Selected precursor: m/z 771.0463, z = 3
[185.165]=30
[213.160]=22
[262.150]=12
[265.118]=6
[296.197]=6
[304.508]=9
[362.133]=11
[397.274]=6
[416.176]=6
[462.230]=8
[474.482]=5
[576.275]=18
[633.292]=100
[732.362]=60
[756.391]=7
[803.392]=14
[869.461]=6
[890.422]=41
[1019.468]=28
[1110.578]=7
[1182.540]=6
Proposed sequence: TLM[Oxidation]VDGESATIILLDM[Oxidation]WENK
Confidence: 0.35
Observed mass: 2310.117 Da
Ion assignments: b(5) 576.275; b(6) 633.292

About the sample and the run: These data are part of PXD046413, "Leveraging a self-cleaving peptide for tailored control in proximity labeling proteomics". This sample is of Homo sapiens origin. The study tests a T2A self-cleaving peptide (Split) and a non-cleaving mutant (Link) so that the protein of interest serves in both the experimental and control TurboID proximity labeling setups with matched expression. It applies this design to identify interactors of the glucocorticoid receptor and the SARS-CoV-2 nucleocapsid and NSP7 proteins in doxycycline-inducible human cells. Conditions of this sample: material: cells; extract: streptavidin pull-down of biotinylated proteins. The digesting enzyme was trypsin. Which instrument? Q Exactive HF. Multiply charged fragments may be listed at their singly charged m/z, since the data were charge-deconvoluted.